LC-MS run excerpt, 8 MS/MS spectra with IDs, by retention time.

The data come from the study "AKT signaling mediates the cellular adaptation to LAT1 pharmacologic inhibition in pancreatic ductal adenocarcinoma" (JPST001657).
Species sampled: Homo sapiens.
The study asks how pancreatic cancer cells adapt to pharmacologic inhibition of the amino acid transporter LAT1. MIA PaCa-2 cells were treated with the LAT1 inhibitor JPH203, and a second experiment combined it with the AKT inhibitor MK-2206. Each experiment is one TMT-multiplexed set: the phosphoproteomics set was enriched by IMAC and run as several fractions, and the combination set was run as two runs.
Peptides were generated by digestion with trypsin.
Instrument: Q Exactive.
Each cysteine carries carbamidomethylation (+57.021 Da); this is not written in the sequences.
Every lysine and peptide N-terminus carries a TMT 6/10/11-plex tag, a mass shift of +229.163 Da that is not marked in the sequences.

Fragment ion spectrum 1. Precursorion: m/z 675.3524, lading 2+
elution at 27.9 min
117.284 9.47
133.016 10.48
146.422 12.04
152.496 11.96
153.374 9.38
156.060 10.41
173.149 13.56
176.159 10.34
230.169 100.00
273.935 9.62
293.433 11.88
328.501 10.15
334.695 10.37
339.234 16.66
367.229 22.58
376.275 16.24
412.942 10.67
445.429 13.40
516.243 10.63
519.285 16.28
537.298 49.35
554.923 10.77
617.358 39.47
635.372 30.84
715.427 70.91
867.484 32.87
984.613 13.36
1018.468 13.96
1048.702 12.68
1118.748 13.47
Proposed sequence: HST[+79.9663]PQNK
Confidence in the match: 85%
Runners-up: HS[+79.9663]TPQNK 10%
Too few site-determining ions to place the modification firmly.
Explained peaks for the first candidate:
117.284 9.47 [none]
133.016 10.48 [none]
146.422 12.04 [none]
152.496 11.96 [none]
153.374 9.38 [none]
156.060 10.41 [none]
173.149 13.56 [none]
176.159 10.34 [none]
230.169 100.00 [whole tag]
273.935 9.62 [none]
293.433 11.88 [none]
328.501 10.15 [none]
334.695 10.37 [none]
339.234 16.66 [a1]
367.229 22.58 [b1]
376.275 16.24 [y1]
412.942 10.67 [none]
445.429 13.40 [none]
516.243 10.63 [none]
519.285 16.28 [none]
537.298 49.35 [b3-98]
554.923 10.77 [none]
617.358 39.47 [none]
635.372 30.84 [none]
715.427 70.91 [y4]
867.484 32.87 [none]
984.613 13.36 [none]
1018.468 13.96 [none]
1048.702 12.68 [none]
1118.748 13.47 [none]

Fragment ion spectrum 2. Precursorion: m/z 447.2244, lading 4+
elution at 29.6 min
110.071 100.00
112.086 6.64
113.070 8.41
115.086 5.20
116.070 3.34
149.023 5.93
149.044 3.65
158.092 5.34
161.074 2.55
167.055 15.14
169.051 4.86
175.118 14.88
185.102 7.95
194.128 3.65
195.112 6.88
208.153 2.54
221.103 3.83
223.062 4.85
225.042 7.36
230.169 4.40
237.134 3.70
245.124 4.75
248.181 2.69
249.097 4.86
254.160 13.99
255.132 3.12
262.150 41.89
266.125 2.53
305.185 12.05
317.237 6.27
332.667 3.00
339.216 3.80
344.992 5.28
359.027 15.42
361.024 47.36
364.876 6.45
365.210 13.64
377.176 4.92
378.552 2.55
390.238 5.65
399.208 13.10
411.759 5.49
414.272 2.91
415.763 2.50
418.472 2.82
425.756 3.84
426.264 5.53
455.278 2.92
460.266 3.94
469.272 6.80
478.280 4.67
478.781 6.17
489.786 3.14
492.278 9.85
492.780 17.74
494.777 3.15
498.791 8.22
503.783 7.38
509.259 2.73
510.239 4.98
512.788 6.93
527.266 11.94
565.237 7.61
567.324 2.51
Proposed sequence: RGPS[+79.9663]LGASSHQHSR
Confidence in the match: 98%
Explained peaks:
110.071 100.00 [immonium H]
112.086 6.64 [immonium R-17]
113.070 8.41 [none]
115.086 5.20 [none]
116.070 3.34 [none]
149.023 5.93 [none]
149.044 3.65 [none]
158.092 5.34 [y1-17]
161.074 2.55 [none]
167.055 15.14 [none]
169.051 4.86 [none]
175.118 14.88 [y1]
185.102 7.95 [none]
194.128 3.65 [none]
195.112 6.88 [none]
208.153 2.54 [none]
221.103 3.83 [none]
223.062 4.85 [none]
225.042 7.36 [none]
230.169 4.40 [whole tag]
237.134 3.70 [none]
245.124 4.75 [y2-17]
248.181 2.69 [none]
249.097 4.86 [none]
254.160 13.99 [none]
255.132 3.12 [y4-18^2]
262.150 41.89 [y2]
266.125 2.53 [internal HQ]
305.185 12.05 [b4-98^2]
317.237 6.27 [none]
332.667 3.00 [y5^2]
339.216 3.80 [none]
344.992 5.28 [none]
359.027 15.42 [none]
361.024 47.36 [none]
364.876 6.45 [none]
365.210 13.64 [none]
377.176 4.92 [none]
378.552 2.55 [none]
390.238 5.65 [b6-98^2]
399.208 13.10 [y3]
411.759 5.49 [none]
414.272 2.91 [none]
415.763 2.50 [none]
418.472 2.82 [none]
425.756 3.84 [b7-98^2]
426.264 5.53 [b2-17]
455.278 2.92 [none]
460.266 3.94 [none]
469.272 6.80 [b8-98^2]
478.280 4.67 [none]
478.781 6.17 [none]
489.786 3.14 [none]
492.278 9.85 [none]
492.780 17.74 [none]
494.777 3.15 [none]
498.791 8.22 [none]
503.783 7.38 [none]
509.259 2.73 [y4-18]
510.239 4.98 [y4-17]
512.788 6.93 [b9-98^2]
527.266 11.94 [y4]
565.237 7.61 [none]
567.324 2.51 [none]

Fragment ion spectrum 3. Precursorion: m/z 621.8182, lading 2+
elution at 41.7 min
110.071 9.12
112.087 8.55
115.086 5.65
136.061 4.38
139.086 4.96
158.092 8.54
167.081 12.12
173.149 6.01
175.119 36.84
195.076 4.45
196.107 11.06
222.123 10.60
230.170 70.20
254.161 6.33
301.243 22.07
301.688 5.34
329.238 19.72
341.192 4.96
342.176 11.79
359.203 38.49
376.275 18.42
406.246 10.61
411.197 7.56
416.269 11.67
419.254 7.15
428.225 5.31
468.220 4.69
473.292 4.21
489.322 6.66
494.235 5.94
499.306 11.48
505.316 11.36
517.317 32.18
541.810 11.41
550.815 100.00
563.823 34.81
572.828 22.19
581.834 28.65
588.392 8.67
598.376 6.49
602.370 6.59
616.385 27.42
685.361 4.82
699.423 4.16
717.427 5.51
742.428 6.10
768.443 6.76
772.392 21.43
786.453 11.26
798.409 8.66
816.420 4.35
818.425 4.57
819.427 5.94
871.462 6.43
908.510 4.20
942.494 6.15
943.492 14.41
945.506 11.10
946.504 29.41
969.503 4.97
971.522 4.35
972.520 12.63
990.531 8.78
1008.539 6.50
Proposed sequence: VSTVTS[+79.9663]PSR
Confidence in the match: 98%
Explained peaks:
110.071 9.12 [none]
112.087 8.55 [immonium R-17]
115.086 5.65 [none]
136.061 4.38 [none]
139.086 4.96 [none]
158.092 8.54 [y1-17]
167.081 12.12 [none]
173.149 6.01 [none]
175.119 36.84 [y1]
195.076 4.45 [none]
196.107 11.06 [none]
222.123 10.60 [none]
230.170 70.20 [whole tag]
254.161 6.33 [none]
301.243 22.07 [a1]
301.688 5.34 [none]
329.238 19.72 [b1]
341.192 4.96 [y3-18]
342.176 11.79 [y3-17]
359.203 38.49 [y3]
376.275 18.42 [none]
406.246 10.61 [none]
411.197 7.56 [none]
416.269 11.67 [b2]
419.254 7.15 [none]
428.225 5.31 [y4-98]
468.220 4.69 [none]
473.292 4.21 [none]
489.322 6.66 [a3]
494.235 5.94 [none]
499.306 11.48 [b3-18]
505.316 11.36 [none]
517.317 32.18 [b3]
541.810 11.41 [none]
550.815 100.00 [none]
563.823 34.81 [none]
572.828 22.19 [precursor-98^2]
581.834 28.65 [none]
588.392 8.67 [a4]
598.376 6.49 [b4-18]
602.370 6.59 [none]
616.385 27.42 [b4]
685.361 4.82 [none]
699.423 4.16 [b5-18]
717.427 5.51 [b5]
742.428 6.10 [none]
768.443 6.76 [none]
772.392 21.43 [none]
786.453 11.26 [b6-98]
798.409 8.66 [none]
816.420 4.35 [y8-98]
818.425 4.57 [none]
819.427 5.94 [none]
871.462 6.43 [none]
908.510 4.20 [none]
942.494 6.15 [none]
943.492 14.41 [none]
945.506 11.10 [none]
946.504 29.41 [none]
969.503 4.97 [none]
971.522 4.35 [none]
972.520 12.63 [none]
990.531 8.78 [none]
1008.539 6.50 [none]

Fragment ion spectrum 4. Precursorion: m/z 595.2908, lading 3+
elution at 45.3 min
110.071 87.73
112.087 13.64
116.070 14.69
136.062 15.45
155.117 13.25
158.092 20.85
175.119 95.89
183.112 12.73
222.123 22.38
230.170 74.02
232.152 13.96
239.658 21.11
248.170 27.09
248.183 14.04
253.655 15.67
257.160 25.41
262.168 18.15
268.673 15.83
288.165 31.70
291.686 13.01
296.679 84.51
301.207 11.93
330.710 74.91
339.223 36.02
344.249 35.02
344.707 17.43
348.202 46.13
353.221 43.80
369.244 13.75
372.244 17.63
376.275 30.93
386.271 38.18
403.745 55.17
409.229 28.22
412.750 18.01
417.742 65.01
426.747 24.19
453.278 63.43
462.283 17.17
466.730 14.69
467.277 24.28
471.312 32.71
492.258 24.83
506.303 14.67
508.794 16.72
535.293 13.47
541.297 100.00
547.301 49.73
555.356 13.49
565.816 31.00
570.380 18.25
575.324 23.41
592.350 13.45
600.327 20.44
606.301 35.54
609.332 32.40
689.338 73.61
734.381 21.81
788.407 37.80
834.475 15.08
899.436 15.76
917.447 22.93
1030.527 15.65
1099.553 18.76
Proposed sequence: RHS[+79.9663]LEVM[+15.9949]NSMVR
Confidence in the match: 99%
Explained peaks:
110.071 87.73 [immonium H]
112.087 13.64 [immonium R-17]
116.070 14.69 [none]
136.062 15.45 [none]
155.117 13.25 [none]
158.092 20.85 [y1-17]
175.119 95.89 [y1]
183.112 12.73 [none]
222.123 22.38 [none]
230.170 74.02 [whole tag]
232.152 13.96 [none]
239.658 21.11 [none]
248.170 27.09 [none]
248.183 14.04 [none]
253.655 15.67 [b2-17^2]
257.160 25.41 [y2-17]
262.168 18.15 [b2^2]
268.673 15.83 [none]
288.165 31.70 [none]
291.686 13.01 [none]
296.679 84.51 [b3-98^2]
301.207 11.93 [none]
330.710 74.91 [none]
339.223 36.02 [none]
344.249 35.02 [none]
344.707 17.43 [none]
348.202 46.13 [none]
353.221 43.80 [b4-98^2]
369.244 13.75 [none]
372.244 17.63 [none]
376.275 30.93 [none]
386.271 38.18 [b1]
403.745 55.17 [none]
409.229 28.22 [none]
412.750 18.01 [none]
417.742 65.01 [b5-98^2]
426.747 24.19 [none]
453.278 63.43 [none]
462.283 17.17 [none]
466.730 14.69 [b5^2]
467.277 24.28 [b6-98^2]
471.312 32.71 [none]
492.258 24.83 [y4]
506.303 14.67 [b2-17]
508.794 16.72 [none]
535.293 13.47 [none]
541.297 100.00 [none]
547.301 49.73 [none]
555.356 13.49 [none]
565.816 31.00 [none]
570.380 18.25 [none]
575.324 23.41 [none]
592.350 13.45 [b3-98]
600.327 20.44 [none]
606.301 35.54 [y5]
609.332 32.40 [none]
689.338 73.61 [y6-64]
734.381 21.81 [none]
788.407 37.80 [y7-64]
834.475 15.08 [b5-98]
899.436 15.76 [none]
917.447 22.93 [y8-64]
1030.527 15.65 [y9-64]
1099.553 18.76 [none]

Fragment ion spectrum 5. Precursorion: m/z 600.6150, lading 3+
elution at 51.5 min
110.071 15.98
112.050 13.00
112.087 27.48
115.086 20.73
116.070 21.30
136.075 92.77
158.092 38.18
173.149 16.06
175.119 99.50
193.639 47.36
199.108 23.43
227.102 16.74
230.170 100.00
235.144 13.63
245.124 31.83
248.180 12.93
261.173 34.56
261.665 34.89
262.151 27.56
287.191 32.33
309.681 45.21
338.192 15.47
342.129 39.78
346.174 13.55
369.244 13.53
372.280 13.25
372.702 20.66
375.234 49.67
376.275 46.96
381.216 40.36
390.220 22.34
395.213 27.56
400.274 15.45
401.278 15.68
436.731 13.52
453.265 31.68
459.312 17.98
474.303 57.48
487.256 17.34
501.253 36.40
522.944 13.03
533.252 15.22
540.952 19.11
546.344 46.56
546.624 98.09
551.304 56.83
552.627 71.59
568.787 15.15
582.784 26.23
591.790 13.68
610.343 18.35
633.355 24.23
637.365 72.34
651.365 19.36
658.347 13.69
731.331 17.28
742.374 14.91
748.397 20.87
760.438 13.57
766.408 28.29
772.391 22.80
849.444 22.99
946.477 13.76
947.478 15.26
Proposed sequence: RYS[+79.9663]GNM[+15.9949]EYVISR
Confidence in the match: 99%
Explained peaks:
110.071 15.98 [none]
112.050 13.00 [none]
112.087 27.48 [immonium R-17]
115.086 20.73 [none]
116.070 21.30 [none]
136.075 92.77 [immonium Y]
158.092 38.18 [y1-17]
173.149 16.06 [none]
175.119 99.50 [y1]
193.639 47.36 [b1^2]
199.108 23.43 [none]
227.102 16.74 [none]
230.170 100.00 [whole tag]
235.144 13.63 [none]
245.124 31.83 [y2-17]
248.180 12.93 [none]
261.173 34.56 [none]
261.665 34.89 [none]
262.151 27.56 [y2]
287.191 32.33 [none]
309.681 45.21 [b3-98^2]
338.192 15.47 [b4-98^2]
342.129 39.78 [none]
346.174 13.55 [none]
369.244 13.53 [none]
372.280 13.25 [none]
372.702 20.66 [none]
375.234 49.67 [y3]
376.275 46.96 [none]
381.216 40.36 [none]
390.220 22.34 [none]
395.213 27.56 [b5-98^2]
400.274 15.45 [none]
401.278 15.68 [none]
436.731 13.52 [none]
453.265 31.68 [none]
459.312 17.98 [none]
474.303 57.48 [y4]
487.256 17.34 [none]
501.253 36.40 [none]
522.944 13.03 [none]
533.252 15.22 [b7-98^2]
540.952 19.11 [none]
546.344 46.56 [none]
546.624 98.09 [none]
551.304 56.83 [none]
552.627 71.59 [none]
568.787 15.15 [none]
582.784 26.23 [none]
591.790 13.68 [none]
610.343 18.35 [none]
633.355 24.23 [none]
637.365 72.34 [y5]
651.365 19.36 [none]
658.347 13.69 [none]
731.331 17.28 [none]
742.374 14.91 [none]
748.397 20.87 [y6-18]
760.438 13.57 [none]
766.408 28.29 [y6]
772.391 22.80 [none]
849.444 22.99 [y7-64]
946.477 13.76 [none]
947.478 15.26 [none]

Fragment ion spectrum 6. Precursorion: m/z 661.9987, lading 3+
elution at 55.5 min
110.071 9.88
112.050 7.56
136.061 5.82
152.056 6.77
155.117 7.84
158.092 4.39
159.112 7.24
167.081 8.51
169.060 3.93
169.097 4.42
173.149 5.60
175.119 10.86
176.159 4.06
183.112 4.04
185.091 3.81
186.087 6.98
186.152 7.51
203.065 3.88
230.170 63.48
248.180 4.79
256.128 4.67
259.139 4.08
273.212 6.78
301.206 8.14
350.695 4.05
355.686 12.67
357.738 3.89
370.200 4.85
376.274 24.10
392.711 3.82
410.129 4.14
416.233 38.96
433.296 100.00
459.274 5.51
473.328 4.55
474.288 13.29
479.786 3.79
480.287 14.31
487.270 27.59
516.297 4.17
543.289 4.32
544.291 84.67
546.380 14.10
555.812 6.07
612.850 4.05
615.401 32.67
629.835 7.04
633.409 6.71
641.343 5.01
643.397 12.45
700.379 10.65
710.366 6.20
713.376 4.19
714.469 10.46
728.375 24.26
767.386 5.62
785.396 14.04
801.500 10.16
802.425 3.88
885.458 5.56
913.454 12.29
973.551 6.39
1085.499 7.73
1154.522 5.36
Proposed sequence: ADAGPSGQGDSVS[+79.9663]IGK
Confidence in the match: 98%
Explained peaks:
110.071 9.88 [none]
112.050 7.56 [none]
136.061 5.82 [none]
152.056 6.77 [none]
155.117 7.84 [none]
158.092 4.39 [internal GQ-28]
159.112 7.24 [none]
167.081 8.51 [internal PS-18]
169.060 3.93 [none]
169.097 4.42 [none]
173.149 5.60 [none]
175.119 10.86 [none]
176.159 4.06 [none]
183.112 4.04 [none]
185.091 3.81 [internal PS]
186.087 6.98 [internal GQ]
186.152 7.51 [none]
203.065 3.88 [internal DS]
230.170 63.48 [whole tag]
248.180 4.79 [none]
256.128 4.67 [none]
259.139 4.08 [none]
273.212 6.78 [a1]
301.206 8.14 [b1]
350.695 4.05 [none]
355.686 12.67 [none]
357.738 3.89 [y5-98^2]
370.200 4.85 [none]
376.274 24.10 [y1]
392.711 3.82 [none]
410.129 4.14 [none]
416.233 38.96 [b2]
433.296 100.00 [y2]
459.274 5.51 [a3]
473.328 4.55 [none]
474.288 13.29 [none]
479.786 3.79 [none]
480.287 14.31 [none]
487.270 27.59 [b3]
516.297 4.17 [a4]
543.289 4.32 [none]
544.291 84.67 [b4]
546.380 14.10 [y3]
555.812 6.07 [none]
612.850 4.05 [none]
615.401 32.67 [y4-98]
629.835 7.04 [none]
633.409 6.71 [none]
641.343 5.01 [b5]
643.397 12.45 [none]
700.379 10.65 [a6]
710.366 6.20 [b6-18]
713.376 4.19 [y4]
714.469 10.46 [y5-98]
728.375 24.26 [b6]
767.386 5.62 [b7-18]
785.396 14.04 [b7]
801.500 10.16 [y6-98]
802.425 3.88 [none]
885.458 5.56 [a8]
913.454 12.29 [b8]
973.551 6.39 [y8-98]
1085.499 7.73 [b10]
1154.522 5.36 [b11-18]

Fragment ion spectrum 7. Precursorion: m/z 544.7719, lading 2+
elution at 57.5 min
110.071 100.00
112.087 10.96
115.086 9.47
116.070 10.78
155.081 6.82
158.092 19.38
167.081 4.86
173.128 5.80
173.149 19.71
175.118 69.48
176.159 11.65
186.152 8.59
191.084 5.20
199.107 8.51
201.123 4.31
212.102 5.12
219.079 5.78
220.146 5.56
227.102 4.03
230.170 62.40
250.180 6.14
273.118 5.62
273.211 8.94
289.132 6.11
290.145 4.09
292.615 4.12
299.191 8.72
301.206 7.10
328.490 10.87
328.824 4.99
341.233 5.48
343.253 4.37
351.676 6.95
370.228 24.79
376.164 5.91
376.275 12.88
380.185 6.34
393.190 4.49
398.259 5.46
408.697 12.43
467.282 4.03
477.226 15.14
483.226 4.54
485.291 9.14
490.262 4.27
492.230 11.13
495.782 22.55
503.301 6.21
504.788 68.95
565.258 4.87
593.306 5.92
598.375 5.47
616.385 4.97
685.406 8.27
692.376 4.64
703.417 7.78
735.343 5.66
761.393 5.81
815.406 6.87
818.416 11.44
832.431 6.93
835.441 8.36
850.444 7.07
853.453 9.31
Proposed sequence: S[+79.9663]VSLSMR
Confidence in the match: 99%
Explained peaks:
110.071 100.00 [none]
112.087 10.96 [immonium R-17]
115.086 9.47 [none]
116.070 10.78 [none]
155.081 6.82 [none]
158.092 19.38 [y1-17]
167.081 4.86 [none]
173.128 5.80 [none]
173.149 19.71 [none]
175.118 69.48 [y1]
176.159 11.65 [none]
186.152 8.59 [none]
191.084 5.20 [none]
199.107 8.51 [none]
201.123 4.31 [none]
212.102 5.12 [none]
219.079 5.78 [none]
220.146 5.56 [none]
227.102 4.03 [none]
230.170 62.40 [whole tag]
250.180 6.14 [none]
273.118 5.62 [none]
273.211 8.94 [none]
289.132 6.11 [y2-17]
290.145 4.09 [none]
292.615 4.12 [none]
299.191 8.72 [none]
301.206 7.10 [none]
328.490 10.87 [none]
328.824 4.99 [none]
341.233 5.48 [none]
343.253 4.37 [none]
351.676 6.95 [none]
370.228 24.79 [none]
376.164 5.91 [y3-17]
376.275 12.88 [none]
380.185 6.34 [none]
393.190 4.49 [y3]
398.259 5.46 [b2-98]
408.697 12.43 [none]
467.282 4.03 [none]
477.226 15.14 [none]
483.226 4.54 [none]
485.291 9.14 [b3-98]
490.262 4.27 [none]
492.230 11.13 [none]
495.782 22.55 [precursor-98^2]
503.301 6.21 [none]
504.788 68.95 [none]
565.258 4.87 [b3-18]
593.306 5.92 [y5]
598.375 5.47 [b4-98]
616.385 4.97 [none]
685.406 8.27 [b5-98]
692.376 4.64 [y6]
703.417 7.78 [none]
735.343 5.66 [none]
761.393 5.81 [none]
815.406 6.87 [none]
818.416 11.44 [none]
832.431 6.93 [none]
835.441 8.36 [none]
850.444 7.07 [none]
853.453 9.31 [none]

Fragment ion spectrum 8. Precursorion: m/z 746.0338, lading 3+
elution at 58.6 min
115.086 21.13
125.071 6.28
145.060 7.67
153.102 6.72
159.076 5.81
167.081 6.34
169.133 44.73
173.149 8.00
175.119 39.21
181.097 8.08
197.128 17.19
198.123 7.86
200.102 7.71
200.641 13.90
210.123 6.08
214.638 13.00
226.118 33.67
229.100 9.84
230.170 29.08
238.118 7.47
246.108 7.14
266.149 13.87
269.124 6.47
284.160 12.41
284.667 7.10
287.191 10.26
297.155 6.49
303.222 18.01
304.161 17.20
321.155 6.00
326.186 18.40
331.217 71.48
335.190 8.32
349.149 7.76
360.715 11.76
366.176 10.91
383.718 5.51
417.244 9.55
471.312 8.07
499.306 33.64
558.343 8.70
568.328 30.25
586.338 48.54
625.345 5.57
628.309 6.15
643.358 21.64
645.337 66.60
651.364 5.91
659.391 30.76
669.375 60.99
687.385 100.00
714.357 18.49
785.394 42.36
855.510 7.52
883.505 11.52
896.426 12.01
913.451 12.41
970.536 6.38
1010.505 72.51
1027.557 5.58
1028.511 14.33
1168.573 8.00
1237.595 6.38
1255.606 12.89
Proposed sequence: TPASTPVSGTPQAS[+79.9663]PMIER
Confidence in the match: 99%
Explained peaks:
115.086 21.13 [none]
125.071 6.28 [none]
145.060 7.67 [internal SG]
153.102 6.72 [none]
159.076 5.81 [internal AS]
167.081 6.34 [none]
169.133 44.73 [internal PV-28]
173.149 8.00 [none]
175.119 39.21 [y1]
181.097 8.08 [none]
197.128 17.19 [internal PV]
198.123 7.86 [internal PQ-28]
200.102 7.71 [internal QA]
200.641 13.90 [none]
210.123 6.08 [none]
214.638 13.00 [none]
226.118 33.67 [internal PQ]
229.100 9.84 [internal PM]
230.170 29.08 [whole tag]
238.118 7.47 [none]
246.108 7.14 [internal SGT]
266.149 13.87 [internal PVS-18]
269.124 6.47 [none]
284.160 12.41 [internal PVS]
284.667 7.10 [none]
287.191 10.26 [none]
297.155 6.49 [internal PQA]
303.222 18.01 [a1]
304.161 17.20 [y2]
321.155 6.00 [none]
326.186 18.40 [none]
331.217 71.48 [b1]
335.190 8.32 [none]
349.149 7.76 [none]
360.715 11.76 [none]
366.176 10.91 [none]
383.718 5.51 [none]
417.244 9.55 [y3]
471.312 8.07 [a3]
499.306 33.64 [b3]
558.343 8.70 [a4]
568.328 30.25 [b4-18]
586.338 48.54 [b4]
625.345 5.57 [none]
628.309 6.15 [y5-17]
643.358 21.64 [none]
645.337 66.60 [y5]
651.364 5.91 [none]
659.391 30.76 [a5]
669.375 60.99 [b5-18]
687.385 100.00 [b5]
714.357 18.49 [y6-98]
785.394 42.36 [y7-98]
855.510 7.52 [a7]
883.505 11.52 [b7]
896.426 12.01 [none]
913.451 12.41 [y8-98]
970.536 6.38 [b8]
1010.505 72.51 [y9-98]
1027.557 5.58 [b9]
1028.511 14.33 [none]
1168.573 8.00 [y11-98]
1237.595 6.38 [none]
1255.606 12.89 [y12-98]